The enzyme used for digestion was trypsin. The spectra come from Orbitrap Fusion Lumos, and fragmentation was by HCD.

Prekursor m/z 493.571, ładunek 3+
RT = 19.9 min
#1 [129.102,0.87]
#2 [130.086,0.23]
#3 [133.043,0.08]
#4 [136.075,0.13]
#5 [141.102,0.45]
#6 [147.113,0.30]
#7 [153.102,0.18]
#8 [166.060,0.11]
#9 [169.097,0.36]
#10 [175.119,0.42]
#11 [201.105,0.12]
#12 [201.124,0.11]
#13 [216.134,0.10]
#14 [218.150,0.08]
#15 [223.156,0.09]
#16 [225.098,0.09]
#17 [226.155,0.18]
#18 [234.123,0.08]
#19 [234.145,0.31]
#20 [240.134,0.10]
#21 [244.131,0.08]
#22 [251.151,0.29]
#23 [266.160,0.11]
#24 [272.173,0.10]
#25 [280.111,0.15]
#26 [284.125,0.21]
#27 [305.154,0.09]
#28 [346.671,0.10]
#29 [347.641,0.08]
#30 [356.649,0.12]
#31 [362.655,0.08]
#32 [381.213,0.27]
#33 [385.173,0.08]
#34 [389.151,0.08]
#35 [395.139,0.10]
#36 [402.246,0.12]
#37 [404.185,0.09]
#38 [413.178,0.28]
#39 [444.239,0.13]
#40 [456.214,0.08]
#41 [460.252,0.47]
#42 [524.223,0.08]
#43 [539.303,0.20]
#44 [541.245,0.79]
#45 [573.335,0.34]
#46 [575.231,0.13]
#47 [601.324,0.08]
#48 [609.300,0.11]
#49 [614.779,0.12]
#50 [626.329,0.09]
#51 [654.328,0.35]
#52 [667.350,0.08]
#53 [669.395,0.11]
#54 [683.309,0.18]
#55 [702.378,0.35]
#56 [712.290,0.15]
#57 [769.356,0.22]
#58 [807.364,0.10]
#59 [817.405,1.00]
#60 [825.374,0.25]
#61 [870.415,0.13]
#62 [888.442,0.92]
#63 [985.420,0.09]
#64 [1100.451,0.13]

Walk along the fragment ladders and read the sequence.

The neutral mass calculated from the precursor m/z 493.571 and charge 3+ is 1477.691 Da.

From the C-terminus, the y series, with water plus one proton (19.018) as its origin:
y1 147.113: +128.095 = K
y2 234.145: +87.032 = S
y3 381.213: +147.068 = F
y4 541.245: +160.032 = C(+57.02)
y5 654.328: +113.083 = L/I
y6 769.356: +115.028 = D
y8 985.420: +216.064 = maybe D + T, or E + S; order not shown
y9 1100.451: +115.031 = D
What remains between the final y ion and the whole peptide (MH+)? 378.25 = an unassigned stretch

b series (read from the N-terminus; start 1.007, a proton):
b2 251.151: +250.144 = maybe H + L/I; order not shown
b? 609.300: +358.149 = an unassigned stretch
b? 825.374: +216.074 = maybe D + T, or E + S; order not shown

From b 251.151, y 1100.451 and the neutral mass: 128.10 = K
From b 609.300, y 985.420 and the neutral mass: 115.01 = D
From b 609.300, y 769.356 and the neutral mass: 101.05 = T

Sequence with mass gaps: {250.144}KDDTDLC[+57.0215]FSK. Read L as L or I.

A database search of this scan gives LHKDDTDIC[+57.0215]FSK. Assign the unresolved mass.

LH weighs 250.143, for the gap of 250.144.
The whole peptide comes to 1477.687 Da, against 1477.691 measured.

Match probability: 99%
Peaks accounted for:
129.102	y(1)-H2O
130.086	y(1)-NH3
133.043	immonium C(cam)
147.113	y(1)
216.134	y(2)-H2O
223.156	a(2)
234.145	y(2)
251.151	b(2)
305.154	b(5)^2
346.671	b(6)-H2O^2
381.213	y(3)
389.151	internal DIC[+57.0215]
395.139	internal C[+57.0215]FS
404.185	b(7)-H2O^2
524.223	y(4)-NH3
541.245	y(4)
609.300	b(5)
614.779	y(10)^2
654.328	y(5)
683.309	y(11)^2
769.356	y(6)
807.364	b(7)-H2O
825.374	b(7)
985.420	y(8)
1100.451	y(9)